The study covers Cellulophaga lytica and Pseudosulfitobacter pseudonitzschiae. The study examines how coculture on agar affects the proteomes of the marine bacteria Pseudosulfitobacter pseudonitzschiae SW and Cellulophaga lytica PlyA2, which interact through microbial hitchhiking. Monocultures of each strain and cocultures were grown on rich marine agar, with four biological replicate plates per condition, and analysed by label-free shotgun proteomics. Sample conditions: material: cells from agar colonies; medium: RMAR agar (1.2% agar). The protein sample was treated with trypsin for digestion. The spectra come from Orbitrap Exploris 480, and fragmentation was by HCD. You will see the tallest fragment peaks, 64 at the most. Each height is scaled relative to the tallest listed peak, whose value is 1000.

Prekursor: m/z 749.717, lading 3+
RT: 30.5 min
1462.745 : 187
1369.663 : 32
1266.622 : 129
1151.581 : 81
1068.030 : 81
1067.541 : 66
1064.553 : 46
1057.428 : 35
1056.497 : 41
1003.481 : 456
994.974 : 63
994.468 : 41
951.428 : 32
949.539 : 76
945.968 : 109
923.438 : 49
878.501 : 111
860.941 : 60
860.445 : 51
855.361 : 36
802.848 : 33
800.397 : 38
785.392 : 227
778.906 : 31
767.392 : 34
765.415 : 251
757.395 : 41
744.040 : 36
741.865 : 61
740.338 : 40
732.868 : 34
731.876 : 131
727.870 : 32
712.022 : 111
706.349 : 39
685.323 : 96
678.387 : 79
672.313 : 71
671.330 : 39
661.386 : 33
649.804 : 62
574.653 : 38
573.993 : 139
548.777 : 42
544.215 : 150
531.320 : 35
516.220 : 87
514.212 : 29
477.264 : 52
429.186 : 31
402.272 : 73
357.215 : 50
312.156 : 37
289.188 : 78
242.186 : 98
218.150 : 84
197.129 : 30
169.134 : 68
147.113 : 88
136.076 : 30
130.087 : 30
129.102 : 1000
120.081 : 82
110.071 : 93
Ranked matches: {"LKDGSFHPVDSDALSFELAAK": "99%"}
Molecular formula: C101H155N25O33
Calculated mass: 2246.1219 Da
Intensity explained: 77%
Cleavages seen: 17 of 20
Protein match: Elongation factor G (fusA, F0REZ0)
Observed mass: 2246.129 Da
Cleavage: one end was not made by the enzyme
What each peak is: [(110.071, "Imm-H"), (120.081, "Imm-F"), (129.102, "y1-H2O"), (130.087, "y1-NH3"), (147.113, "y1"), (169.134, "internal PV-CO"), (197.129, "internal PV"), (218.150, "y2"), (242.186, "b2"), (289.188, "y3"), (312.156, "internal PVD"), (357.215, "b3"), (402.272, "y4"), (429.186, "internal GSFH"), (514.212, "internal PVDSD"), (531.320, "y5"), (548.777, "b10(2+)"), (649.804, "b12(2+)"), (678.387, "y6"), (685.323, "b13(2+)"), (712.022, "y20(3+)"), (731.876, "y14(2+)"), (732.868, "b14-H2O(2+)"), (741.865, "b14(2+)"), (744.040, "parent-NH3(3+)"), (757.395, "a7"), (765.415, "y7"), (767.392, "b7-H2O"), (785.392, "b7"), (800.397, "y15(2+)"), (878.501, "y8"), (923.438, "b17(2+)"), (945.968, "y18(2+)"), (949.539, "y9"), (994.468, "y19-H2O(2+)"), (994.974, "y19-NH3(2+)"), (1003.481, "y19(2+)"), (1064.553, "y10"), (1266.622, "y12"), (1462.745, "y14")]